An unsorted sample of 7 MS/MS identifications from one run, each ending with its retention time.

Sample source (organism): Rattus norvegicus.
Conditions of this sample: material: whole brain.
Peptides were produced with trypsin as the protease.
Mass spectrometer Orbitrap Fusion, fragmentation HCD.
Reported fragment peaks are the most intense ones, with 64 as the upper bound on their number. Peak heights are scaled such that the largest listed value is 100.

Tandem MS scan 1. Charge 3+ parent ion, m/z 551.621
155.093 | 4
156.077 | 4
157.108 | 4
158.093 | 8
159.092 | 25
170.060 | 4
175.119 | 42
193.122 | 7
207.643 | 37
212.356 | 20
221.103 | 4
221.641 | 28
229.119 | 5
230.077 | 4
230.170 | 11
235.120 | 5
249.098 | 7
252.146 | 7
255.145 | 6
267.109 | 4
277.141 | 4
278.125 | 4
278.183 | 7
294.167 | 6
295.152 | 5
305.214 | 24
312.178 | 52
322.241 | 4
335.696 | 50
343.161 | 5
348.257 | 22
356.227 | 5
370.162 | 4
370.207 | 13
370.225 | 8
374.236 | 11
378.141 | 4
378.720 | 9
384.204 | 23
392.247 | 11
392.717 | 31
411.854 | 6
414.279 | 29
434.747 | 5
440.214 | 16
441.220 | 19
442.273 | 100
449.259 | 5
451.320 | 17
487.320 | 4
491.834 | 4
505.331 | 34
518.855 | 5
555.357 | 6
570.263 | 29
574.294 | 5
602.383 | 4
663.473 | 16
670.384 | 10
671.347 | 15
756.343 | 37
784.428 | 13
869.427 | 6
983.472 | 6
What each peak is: 442.273 (b1), 312.178 (y2), 335.696 (b3^2), 175.119 (y1), 756.343 (y5), 392.717 (b4^2), 414.279 (a1), 570.263 (y4), 221.641 (b1^2), 159.092 (imm W), 305.214 (intact tag), 384.204 (b4-NH3^2), 441.220 (y3), 671.347 (b8^2), 784.428 (b4), 670.384 (b3), 158.093 (y1-NH3), 249.098 (int(EH-H2O)), 278.183 (b2^2), 294.167 (y2-H2O), 555.357 (b2), 869.427 (y6), 983.472 (y7), 295.152 (y2-NH3), 229.119 (int(LD)), 449.259 (b5^2), 343.161 (int(LDN)), 157.108 (y1-H2O), 267.109 (int(EH)), 370.162 (y5-NH3^2), 230.077 (int(DN))
Assignment: [TMTpro]-HLDNLWEEHR
How sure: 0.99
RT (min): 25.8

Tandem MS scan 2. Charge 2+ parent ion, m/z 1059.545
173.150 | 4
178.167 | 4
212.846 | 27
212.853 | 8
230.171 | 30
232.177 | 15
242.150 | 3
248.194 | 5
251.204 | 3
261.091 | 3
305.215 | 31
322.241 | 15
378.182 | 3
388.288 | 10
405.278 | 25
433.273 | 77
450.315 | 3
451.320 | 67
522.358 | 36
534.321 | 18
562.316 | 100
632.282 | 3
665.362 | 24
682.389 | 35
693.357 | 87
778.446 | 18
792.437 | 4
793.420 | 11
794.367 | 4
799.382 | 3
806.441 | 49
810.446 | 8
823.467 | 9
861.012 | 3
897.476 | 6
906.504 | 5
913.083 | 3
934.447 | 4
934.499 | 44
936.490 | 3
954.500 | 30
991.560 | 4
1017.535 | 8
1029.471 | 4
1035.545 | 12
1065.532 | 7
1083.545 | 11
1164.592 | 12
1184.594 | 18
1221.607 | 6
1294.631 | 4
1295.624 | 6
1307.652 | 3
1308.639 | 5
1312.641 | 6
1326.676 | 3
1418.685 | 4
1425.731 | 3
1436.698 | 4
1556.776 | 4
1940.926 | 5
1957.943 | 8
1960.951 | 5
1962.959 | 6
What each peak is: 562.316 (b2), 693.357 (b3), 433.273 (b1), 451.320 (y1), 806.441 (b4), 934.499 (b5), 522.358 (y2), 682.389 (y3), 305.215 (intact tag), 954.500 (y6), 405.278 (a1), 665.362 (a3), 778.446 (a4), 534.321 (a2), 1184.594 (y8), 1035.545 (b6), 1164.592 (b7), 1083.545 (y7), 793.420 (y4-NH3), 810.446 (y4), 1017.535 (b6-H2O), 1065.532 (y7-H2O), 1295.624 (y9-NH3), 1312.641 (y9), 897.476 (y5), 1221.607 (b8), 906.504 (a5), 1308.639 (b9), 1418.685 (b10-H2O), 792.437 (y4-H2O), 1294.631 (y9-H2O), 1436.698 (b10), 1556.776 (y11), 1425.731 (y10), 936.490 (y6-H2O), 261.091 (int(EM)), 242.150 (int(LQ))
Assignment: [TMTpro]-QEMLQTEGSQC[Carbamidomethyl]AK[TMTpro]
How sure: 0.99
RT (min): 27.9

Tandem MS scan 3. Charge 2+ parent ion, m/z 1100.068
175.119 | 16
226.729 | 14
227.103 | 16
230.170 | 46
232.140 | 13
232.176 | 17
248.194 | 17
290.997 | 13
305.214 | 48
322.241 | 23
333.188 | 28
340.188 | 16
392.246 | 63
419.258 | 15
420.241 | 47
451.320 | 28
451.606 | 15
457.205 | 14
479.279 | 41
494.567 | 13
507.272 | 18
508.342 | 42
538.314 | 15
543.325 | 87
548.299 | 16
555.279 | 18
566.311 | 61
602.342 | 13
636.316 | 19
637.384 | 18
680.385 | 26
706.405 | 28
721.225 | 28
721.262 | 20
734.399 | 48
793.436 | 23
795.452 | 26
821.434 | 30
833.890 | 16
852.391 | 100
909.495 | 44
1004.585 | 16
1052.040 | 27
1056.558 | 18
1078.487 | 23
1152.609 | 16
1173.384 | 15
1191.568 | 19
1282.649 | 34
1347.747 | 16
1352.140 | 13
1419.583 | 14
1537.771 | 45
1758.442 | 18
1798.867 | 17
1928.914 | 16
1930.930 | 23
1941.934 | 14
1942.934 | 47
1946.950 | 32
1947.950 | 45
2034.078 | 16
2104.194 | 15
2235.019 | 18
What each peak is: 852.391 (b5), 392.246 (a1), 305.214 (intact tag), 420.241 (b1), 909.495 (y6), 508.342 (y2), 479.279 (a2), 451.320 (y1), 795.452 (y5), 1078.487 (b7), 1191.568 (b8), 636.316 (b3), 507.272 (b2), 637.384 (y3), 340.188 (int(PEL)), 1347.747 (y10)
Assignment: [TMTpro]-DSETDPELVNTGEGK[TMTpro]
How sure: 0.99
RT (min): 33.2

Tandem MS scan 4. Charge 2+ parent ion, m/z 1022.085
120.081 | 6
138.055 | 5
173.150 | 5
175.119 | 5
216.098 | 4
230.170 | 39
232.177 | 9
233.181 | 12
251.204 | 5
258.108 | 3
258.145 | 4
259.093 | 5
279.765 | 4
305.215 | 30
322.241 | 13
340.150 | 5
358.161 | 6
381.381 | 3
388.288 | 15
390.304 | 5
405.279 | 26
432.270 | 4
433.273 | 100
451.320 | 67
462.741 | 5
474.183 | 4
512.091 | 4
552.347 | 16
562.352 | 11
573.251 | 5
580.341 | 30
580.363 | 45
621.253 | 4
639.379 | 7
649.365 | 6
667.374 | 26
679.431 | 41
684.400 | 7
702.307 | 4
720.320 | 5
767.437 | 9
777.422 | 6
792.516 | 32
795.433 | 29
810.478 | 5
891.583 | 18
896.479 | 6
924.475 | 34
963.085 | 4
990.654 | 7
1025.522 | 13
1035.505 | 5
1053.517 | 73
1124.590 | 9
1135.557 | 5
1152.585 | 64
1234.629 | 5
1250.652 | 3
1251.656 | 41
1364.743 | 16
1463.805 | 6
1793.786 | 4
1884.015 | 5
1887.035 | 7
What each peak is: 433.273 (b1), 1053.517 (b6), 451.320 (y1), 1152.585 (b7), 580.363 (y2), 1251.656 (b8), 679.431 (y3), 924.475 (b5), 792.516 (y4), 305.215 (intact tag), 580.341 (b2), 795.433 (b4), 667.374 (b3), 405.279 (a1), 891.583 (y5), 552.347 (a2), 1364.743 (b9), 1025.522 (a6), 562.352 (y2-H2O), 1124.590 (a7), 767.437 (a4), 990.654 (y6), 639.379 (a3), 777.422 (b4-H2O), 358.161 (int(EEV)), 649.365 (b3-H2O), 896.479 (a5), 120.081 (imm F), 1463.805 (b10), 1135.557 (b7-NH3), 1234.629 (b8-NH3), 1035.505 (b6-H2O), 259.093 (int(EE)), 340.150 (int(EEV-H2O)), 474.183 (int(SQEE)), 216.098 (int(SQ)), 258.108 (int(QE))
Assignment: [TMTpro]-QFSQEEVVIVEK[TMTpro]
How sure: 0.99
RT (min): 55.2

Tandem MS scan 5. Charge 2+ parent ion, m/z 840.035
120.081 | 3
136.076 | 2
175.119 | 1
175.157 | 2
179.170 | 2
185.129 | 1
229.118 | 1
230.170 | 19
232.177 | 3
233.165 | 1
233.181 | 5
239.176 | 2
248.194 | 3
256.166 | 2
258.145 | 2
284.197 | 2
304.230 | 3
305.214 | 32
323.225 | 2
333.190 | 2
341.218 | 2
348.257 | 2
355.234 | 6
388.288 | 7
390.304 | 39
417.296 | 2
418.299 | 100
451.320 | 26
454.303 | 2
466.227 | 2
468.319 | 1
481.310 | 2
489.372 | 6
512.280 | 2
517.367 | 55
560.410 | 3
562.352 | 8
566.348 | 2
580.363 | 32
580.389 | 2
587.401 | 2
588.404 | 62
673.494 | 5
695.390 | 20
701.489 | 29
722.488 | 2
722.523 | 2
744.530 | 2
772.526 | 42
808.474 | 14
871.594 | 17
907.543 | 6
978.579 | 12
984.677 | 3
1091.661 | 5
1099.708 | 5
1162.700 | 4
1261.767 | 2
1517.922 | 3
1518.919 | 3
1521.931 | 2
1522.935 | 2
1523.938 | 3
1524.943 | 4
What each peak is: 418.299 (b1), 588.404 (b3), 517.367 (b2), 772.526 (b5), 390.304 (a1), 580.363 (y2), 305.214 (intact tag), 701.489 (b4), 451.320 (y1), 695.390 (y3), 871.594 (b6), 808.474 (y4), 978.579 (y6), 562.352 (y2-H2O), 907.543 (y5), 355.234 (int(VAIA)), 489.372 (a2), 673.494 (a4), 1091.661 (y7), 1099.708 (b8), 1162.700 (y8), 984.677 (b7), 560.410 (a3), 284.197 (int(VAI)), 744.530 (a5), 1261.767 (y9), 256.166 (int(AIA)), 229.118 (int(ID)), 185.129 (int(AI))
Assignment: [TMTpro]-LVAIAVIDEK[TMTpro]
How sure: 0.99
RT (min): 73.1

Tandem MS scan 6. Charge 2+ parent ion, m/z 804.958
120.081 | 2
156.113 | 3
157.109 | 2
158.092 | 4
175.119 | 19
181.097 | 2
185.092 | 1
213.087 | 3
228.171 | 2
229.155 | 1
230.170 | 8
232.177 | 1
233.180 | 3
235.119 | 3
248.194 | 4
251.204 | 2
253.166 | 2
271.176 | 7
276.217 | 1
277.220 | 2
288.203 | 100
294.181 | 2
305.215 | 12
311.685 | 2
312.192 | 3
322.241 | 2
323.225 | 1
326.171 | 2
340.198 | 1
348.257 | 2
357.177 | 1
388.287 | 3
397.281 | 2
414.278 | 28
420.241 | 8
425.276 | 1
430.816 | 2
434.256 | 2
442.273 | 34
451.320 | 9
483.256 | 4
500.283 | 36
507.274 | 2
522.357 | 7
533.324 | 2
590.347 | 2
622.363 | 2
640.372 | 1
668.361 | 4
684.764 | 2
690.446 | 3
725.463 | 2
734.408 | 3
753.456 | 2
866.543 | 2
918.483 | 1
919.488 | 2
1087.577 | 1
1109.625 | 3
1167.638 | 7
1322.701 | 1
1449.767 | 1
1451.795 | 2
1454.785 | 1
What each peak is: 288.203 (y2), 500.283 (y4), 442.273 (b1), 414.278 (a1), 175.119 (y1), 305.215 (intact tag), 1167.638 (y10), 271.176 (y2-NH3), 668.361 (int(PTLLQD)), 158.092 (y1-NH3), 483.256 (y4-NH3), 213.087 (int(DP)), 312.192 (int(PTL)), 1109.625 (b7), 753.456 (b4), 866.543 (b5), 157.109 (y1-H2O), 294.181 (int(PTL-H2O)), 622.363 (b3-H2O), 725.463 (a4), 326.171 (int(PDL)), 640.372 (b3), 425.276 (int(PTLL)), 357.177 (int(LQD)), 185.092 (int(DP-CO))
Assignment: [TMTpro]-HPTLLQDPDLR
How sure: 0.99
RT (min): 33.2

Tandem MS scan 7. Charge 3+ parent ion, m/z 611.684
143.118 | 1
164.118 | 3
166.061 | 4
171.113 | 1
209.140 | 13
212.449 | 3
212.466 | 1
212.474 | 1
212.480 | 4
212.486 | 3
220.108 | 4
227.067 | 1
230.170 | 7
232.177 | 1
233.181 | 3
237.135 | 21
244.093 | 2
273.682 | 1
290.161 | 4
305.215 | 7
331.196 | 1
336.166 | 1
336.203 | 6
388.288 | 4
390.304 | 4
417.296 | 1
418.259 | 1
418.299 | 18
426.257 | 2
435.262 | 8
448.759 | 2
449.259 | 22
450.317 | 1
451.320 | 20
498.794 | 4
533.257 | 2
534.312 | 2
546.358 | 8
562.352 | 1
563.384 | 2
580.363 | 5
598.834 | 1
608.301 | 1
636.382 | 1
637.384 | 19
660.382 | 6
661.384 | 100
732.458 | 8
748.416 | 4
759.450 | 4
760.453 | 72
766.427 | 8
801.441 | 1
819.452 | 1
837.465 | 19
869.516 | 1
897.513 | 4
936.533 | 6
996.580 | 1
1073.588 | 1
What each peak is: 661.384 (b3), 760.453 (b4), 449.259 (b5^2), 237.135 (int(VH)), 451.320 (y1), 837.465 (y5), 637.384 (y3), 418.299 (b1), 209.140 (int(VH-CO)), 732.458 (a4), 766.427 (y4), 546.358 (b2), 305.215 (intact tag), 336.203 (int(VHV)), 936.533 (y6), 580.363 (y2), 748.416 (y4-H2O), 390.304 (a1), 897.513 (b5), 498.794 (b6^2), 534.312 (b7^2), 244.093 (int(QD)), 171.113 (int(VA)), 562.352 (y2-H2O), 996.580 (b6), 819.452 (y5-H2O), 869.516 (a5), 143.118 (int(VA-CO)), 598.834 (b8^2), 1073.588 (y7)
Assignment: [TMTpro]-LQDVHVAEGEK[TMTpro]
How sure: 0.99
RT (min): 32.1